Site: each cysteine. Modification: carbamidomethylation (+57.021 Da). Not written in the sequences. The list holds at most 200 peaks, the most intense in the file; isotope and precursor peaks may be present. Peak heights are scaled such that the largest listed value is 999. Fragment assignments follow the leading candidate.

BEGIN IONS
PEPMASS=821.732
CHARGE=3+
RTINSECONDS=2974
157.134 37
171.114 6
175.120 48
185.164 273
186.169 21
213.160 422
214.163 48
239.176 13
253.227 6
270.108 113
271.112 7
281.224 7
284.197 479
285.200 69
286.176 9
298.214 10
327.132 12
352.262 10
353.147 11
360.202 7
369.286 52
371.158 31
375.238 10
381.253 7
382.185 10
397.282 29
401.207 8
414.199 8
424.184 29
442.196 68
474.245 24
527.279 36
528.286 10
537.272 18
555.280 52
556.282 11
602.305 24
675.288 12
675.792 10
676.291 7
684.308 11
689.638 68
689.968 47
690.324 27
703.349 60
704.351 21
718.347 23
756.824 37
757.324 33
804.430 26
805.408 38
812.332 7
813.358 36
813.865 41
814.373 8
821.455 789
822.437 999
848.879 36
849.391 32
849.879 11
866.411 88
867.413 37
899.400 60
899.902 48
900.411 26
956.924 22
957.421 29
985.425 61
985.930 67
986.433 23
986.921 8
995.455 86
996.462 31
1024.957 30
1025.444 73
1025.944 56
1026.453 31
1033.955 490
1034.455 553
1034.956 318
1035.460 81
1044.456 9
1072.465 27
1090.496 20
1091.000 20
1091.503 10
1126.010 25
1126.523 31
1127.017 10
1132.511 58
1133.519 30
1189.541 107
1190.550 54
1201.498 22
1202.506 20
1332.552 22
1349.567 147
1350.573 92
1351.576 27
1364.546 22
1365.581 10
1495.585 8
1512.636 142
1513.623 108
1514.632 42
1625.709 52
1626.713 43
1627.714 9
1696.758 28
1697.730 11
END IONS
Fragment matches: 171.114 internal VA, 175.120 y1, 185.164 a2, 186.169 a2 iso1, 213.160 b2, 214.163 b2 iso1, 270.108 internal PGD, 271.112 internal PGD iso1, 284.197 b3, 285.200 b3 iso1, 286.176 internal TAL, 360.202 y3, 369.286 a4, 371.158 internal PGDT, 381.253 internal VALP, 397.282 b4, 442.196 internal PGDTA, 474.245 y4, 555.280 internal PGDTAL, 556.282 internal PGDTAL iso1, 602.305 y5, 675.288 y11 2+, 675.792 y11 2+ iso1, 676.291 y11 2+ iso2, 703.349 y6, 704.351 y6 iso1, 756.824 y12 2+, 757.324 y12 2+ iso1, 813.358 y13 2+, 813.865 y13 2+ iso1, 814.373 y13 2+ iso2, 848.879 y14 2+, 866.411 y7, 867.413 y7 iso1, 899.400 y15 2+, 899.902 y15 2+ iso1, 900.411 y15 2+ iso2, 956.924 y16 2+, 957.421 y16 2+ iso1, 985.425 y17 2+, 985.930 y17 2+ iso1, 986.433 y17 2+ iso2, 995.455 y8, 996.462 y8 iso1, 1024.957 y18-H2O 2+, 1025.444 y18-NH3 2+, 1025.944 y18-NH3 2+ iso1, 1026.453 y18-NH3 2+ iso2, 1033.955 y18 2+, 1034.455 y18 2+ iso1, 1034.956 y18 2+ iso2, 1035.460 y18 2+ iso3, 1090.496 y19 2+, 1091.000 y19 2+ iso1, 1091.503 y19 2+ iso2, 1126.010 y20 2+, 1132.511 y9, 1133.519 y9 iso1, 1189.541 y10, 1190.550 y10 iso1, 1332.552 y11-NH3, 1349.567 y11, 1350.573 y11 iso1, 1351.576 y11 iso2, 1495.585 y12-NH3, 1512.636 y12, 1625.709 y13, 1626.713 y13 iso1, 1627.714 y13 iso2, 1696.758 y14
Hits:
#1 LVALPGDTALYCGHEYTQNNAR, probability 99%
Formula: C106H163N31O35S
Backbone bonds with an ion: 19 of 21
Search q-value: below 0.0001
Source protein: Hydroxyacylglutathione hydrolase (gloB, Q57AW2)
Residues: 160-181
Precursor neutral mass: 2462.174 Da
Order not shown by the fragments: L1-V2, N20-A21

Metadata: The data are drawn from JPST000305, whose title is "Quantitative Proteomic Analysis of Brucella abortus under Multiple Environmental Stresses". Sample source (organism): Brucella abortus. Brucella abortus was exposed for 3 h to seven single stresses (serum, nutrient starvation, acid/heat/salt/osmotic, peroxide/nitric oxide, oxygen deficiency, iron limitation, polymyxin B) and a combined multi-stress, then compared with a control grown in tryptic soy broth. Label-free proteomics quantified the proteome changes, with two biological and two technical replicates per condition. Sample details: strain: 104-M; material: cells. The sample was digested using trypsin. What were the spectra measured on? Q Exactive.